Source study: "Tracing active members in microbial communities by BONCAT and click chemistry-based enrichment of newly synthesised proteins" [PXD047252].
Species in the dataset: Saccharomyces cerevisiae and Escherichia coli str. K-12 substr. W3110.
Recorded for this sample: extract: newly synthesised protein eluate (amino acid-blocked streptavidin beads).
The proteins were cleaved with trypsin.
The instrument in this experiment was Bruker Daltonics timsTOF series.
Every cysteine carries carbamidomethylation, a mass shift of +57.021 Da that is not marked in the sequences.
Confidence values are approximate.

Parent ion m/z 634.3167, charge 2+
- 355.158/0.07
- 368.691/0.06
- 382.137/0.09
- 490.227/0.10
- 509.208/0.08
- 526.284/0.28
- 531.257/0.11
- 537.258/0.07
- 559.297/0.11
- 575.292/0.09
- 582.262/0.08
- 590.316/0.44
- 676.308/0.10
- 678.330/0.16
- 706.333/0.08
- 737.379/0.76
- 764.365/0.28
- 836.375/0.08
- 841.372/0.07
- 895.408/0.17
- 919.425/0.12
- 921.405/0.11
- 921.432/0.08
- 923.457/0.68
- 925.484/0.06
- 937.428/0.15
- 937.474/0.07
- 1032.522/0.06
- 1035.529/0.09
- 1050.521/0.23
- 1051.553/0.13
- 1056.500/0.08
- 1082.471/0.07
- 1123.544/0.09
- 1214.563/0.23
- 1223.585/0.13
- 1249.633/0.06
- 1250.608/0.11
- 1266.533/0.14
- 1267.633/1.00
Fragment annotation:
| m/z | ion |
|---|---|
| 590.316 | y6 |
| 737.379 | y7 +F |
| 923.457 | y8 +W |
| 1051.553 | y9 +K |
| 526.284 | y9^2 |
| 531.257 | b4 |
| 678.330 | b5 +F |
| 921.405 | b8 +GAD |
| 1267.633 | precursor |
Peptide: SEKWFGADVTK, 0.99
Modifications: none
Molecular formula: C58H86N14O18
Theoretical neutral mass: 1266.6245 Da
Mass error: -4.4 ppm
Share of listed intensity explained: 53%
Cleavages seen: 5 of 10
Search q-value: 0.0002
Protein: L-cystine-binding protein TcyJ (tcyJ, P0AEM9)
Order taken from the database: S1-E2, G6-D8, V9-K11